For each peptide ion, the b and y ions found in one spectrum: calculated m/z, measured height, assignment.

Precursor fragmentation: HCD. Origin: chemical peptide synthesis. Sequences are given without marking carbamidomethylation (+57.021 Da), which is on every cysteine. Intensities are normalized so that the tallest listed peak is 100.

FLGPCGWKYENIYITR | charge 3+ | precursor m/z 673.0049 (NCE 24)
175.119 / 2 <y1>
261.160 / 18 <b2>
276.167 / 3 <y2>
276.661 / 1 <y4++>
318.181 / 6 <b3>
389.251 / 6 <y3>
552.314 / 24 <y4>
575.265 / 2 <b5>
600.325 / 4 <y9++>
665.398 / 5 <y5>
676.808 / 3 <b11++>
693.364 / 2 <y10++>
721.875 / 8 <y11++>
733.350 / 2 <b12++>
779.441 / 7 <y6>
801.890 / 6 <y12++>
818.365 / 1 <b7>
850.417 / 17 <y13++>
871.424 / 2 <b14++>
878.927 / 100 <y14++>
908.484 / 3 <y7>
935.469 / 7 <y15++>
1071.547 / 3 <y8>
1199.642 / 1 <y9>
1352.609 / 1 <b11>

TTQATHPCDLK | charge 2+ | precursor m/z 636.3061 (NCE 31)
147.113 / 29 <y1>
203.103 / 16 <b2>
260.197 / 31 <y2>
331.161 / 4 <b3>
375.224 / 4 <y3>
402.198 / 6 <b4>
503.246 / 5 <b5>
535.254 / 29 <y4>
585.782 / 28 <y10++>
632.307 / 100 <y5>
640.305 / 20 <b6>
769.366 / 20 <y6>
870.414 / 31 <y7>
941.451 / 39 <y8>
1012.415 / 35 <b9>
1069.510 / 22 <y9>
1125.499 / 18 <b10>

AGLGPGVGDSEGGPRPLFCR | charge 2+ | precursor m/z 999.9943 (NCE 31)
175.119 / 6 <y1>
552.314 / 6 <b7>
638.317 / 100 <y11++>
692.355 / 12 <y5>
724.362 / 12 <b9>
850.912 / 15 <y16++>
879.423 / 12 <y17++>
935.965 / 6 <y18++>
940.437 / 3 <b11>
1059.552 / 9 <y9>
1275.626 / 9 <y11>
1307.634 / 9 <b15>

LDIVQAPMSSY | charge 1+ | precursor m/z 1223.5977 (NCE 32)
182.081 / 5 <y1>
229.118 / 7 <b2>
269.113 / 5 <y2>
342.202 / 32 <b3>
356.145 / 12 <y3>
441.271 / 13 <b4>
487.186 / 5 <y4>
569.329 / 8 <b5>
584.238 / 100 <y5>
640.366 / 18 <b6>
655.276 / 32 <y6>
737.419 / 2 <b7>
783.334 / 2 <y7>

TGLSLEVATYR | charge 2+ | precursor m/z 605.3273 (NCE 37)
159.076 / 28 <b2>
175.119 / 17 <y1>
272.160 / 15 <b3>
338.182 / 7 <y2>
359.193 / 9 <b4>
439.230 / 13 <y3>
472.277 / 2 <b5>
510.267 / 35 <y4>
601.319 / 2 <b6>
609.336 / 59 <y5>
738.378 / 76 <y6>
851.462 / 46 <y7>
938.494 / 100 <y8>
1051.578 / 7 <y9>
1108.600 / 5 <y10>

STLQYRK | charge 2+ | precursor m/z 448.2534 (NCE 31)
147.113 / 7 <y1>
189.087 / 37 <b2>
297.672 / 5 <y4++>
302.171 / 2 <b3>
303.214 / 6 <y2>
354.214 / 48 <y5++>
375.201 / 2 <b6++>
404.737 / 27 <y6++>
466.277 / 44 <y3>
594.336 / 100 <y4>
707.420 / 90 <y5>
749.394 / 3 <b6>
808.468 / 6 <y6>

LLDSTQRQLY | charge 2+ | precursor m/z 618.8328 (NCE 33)
182.081 / 10 <y1>
227.175 / 22 <b2>
295.165 / 6 <y2>
342.202 / 8 <b3>
429.234 / 1 <b4>
471.754 / 3 <b8++>
562.291 / 2 <y9++>
579.325 / 9 <y4>
707.383 / 12 <y5>
808.431 / 13 <y6>
814.442 / 8 <b7>
895.463 / 39 <y7>
942.500 / 18 <b8>
1010.490 / 100 <y8>
1055.584 / 3 <b9>
1123.574 / 13 <y9>

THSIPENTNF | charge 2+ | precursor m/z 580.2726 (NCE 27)
166.086 / 43 <y1>
239.114 / 40 <b2>
268.645 / 3 <b5++>
280.129 / 47 <y2>
326.146 / 25 <b3>
333.166 / 4 <b6++>
381.177 / 12 <y3>
390.188 / 15 <b7++>
439.230 / 100 <b4>
440.712 / 36 <b8++>
497.733 / 3 <b9++>
536.283 / 6 <b5>
665.325 / 43 <b6>
721.315 / 46 <y6>
779.368 / 57 <b7>
834.399 / 3 <y7>
880.416 / 49 <b8>
994.459 / 33 <b9>

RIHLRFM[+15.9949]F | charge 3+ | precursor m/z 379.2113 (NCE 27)
166.086 / 100 <y1>
204.129 / 32 <b3++>
270.192 / 23 <b2>
338.722 / 50 <b5++>
407.251 / 37 <b3>
412.256 / 32 <b6++>
485.774 / 60 <b7++>
520.335 / 9 <b4>
616.291 / 13 <y4>
729.375 / 25 <y5>

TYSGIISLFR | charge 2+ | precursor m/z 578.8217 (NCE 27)
175.119 / 2 <y1>
265.118 / 26 <b2>
322.187 / 6 <y2>
352.150 / 4 <b3>
409.172 / 3 <b4>
435.271 / 6 <y3>
522.303 / 17 <y4>
528.298 / 1 <y9++>
635.388 / 28 <y5>
748.472 / 5 <y6>
805.493 / 18 <y7>
892.525 / 100 <y8>
1055.588 / 2 <y9>

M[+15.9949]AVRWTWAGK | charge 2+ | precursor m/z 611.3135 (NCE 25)
147.113 / 38 <y1>
204.134 / 100 <y2>
275.171 / 54 <y3>
461.251 / 23 <y4>
761.376 / 23 <b6>
947.456 / 38 <b7>
1018.493 / 69 <b8>
1075.514 / 31 <b9>

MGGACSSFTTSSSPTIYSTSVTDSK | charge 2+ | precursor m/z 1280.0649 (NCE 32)
147.113 / 5 <y1>
234.145 / 35 <y2>
246.091 / 13 <b3>
317.128 / 14 <b4>
349.172 / 17 <y3>
450.219 / 58 <y4>
477.158 / 10 <b5>
549.288 / 22 <y5>
564.190 / 8 <b6>
636.320 / 46 <y6>
651.223 / 9 <b7>
737.368 / 39 <y7>
798.291 / 10 <b8>
824.400 / 76 <y8>
899.339 / 7 <b9>
987.463 / 100 <y9>
1100.547 / 17 <y10>
1261.482 / 4 <b13>
1298.647 / 98 <y12>
1385.679 / 41 <y13>
1472.712 / 31 <y14>
1559.744 / 39 <y15>
1660.791 / 31 <y16>
1761.839 / 25 <y17>
1908.907 / 10 <y18>
1995.939 / 5 <y19>

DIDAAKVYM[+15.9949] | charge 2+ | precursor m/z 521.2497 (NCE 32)
166.053 / 45 <y1>
229.118 / 48 <b2>
329.117 / 33 <y2>
344.145 / 30 <b3>
415.182 / 7 <b4>
428.185 / 11 <y3>
486.219 / 3 <b5>
556.280 / 25 <y4>
614.314 / 2 <b6>
627.317 / 37 <y5>
698.354 / 34 <y6>
713.383 / 7 <b7>
813.381 / 100 <y7>
876.446 / 3 <b8>

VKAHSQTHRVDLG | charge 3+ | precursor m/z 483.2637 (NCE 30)
189.123 / 5 <y2>
228.171 / 11 <b2>
299.208 / 3 <b3>
326.182 / 3 <b6++>
348.693 / 3 <y6++>
376.706 / 2 <b7++>
399.217 / 3 <y7++>
436.267 / 3 <b4>
445.236 / 5 <b8++>
506.762 / 13 <y9++>
523.286 / 5 <b9++>
559.320 / 9 <y5>
572.820 / 3 <b10++>
575.292 / 37 <y10++>
610.810 / 100 <y11++>
630.334 / 19 <b11++>
651.357 / 3 <b6>
674.858 / 44 <y12++>
686.876 / 6 <b12++>
696.379 / 11 <y6>
797.426 / 12 <y7>
925.485 / 7 <y8>
1012.517 / 21 <y9>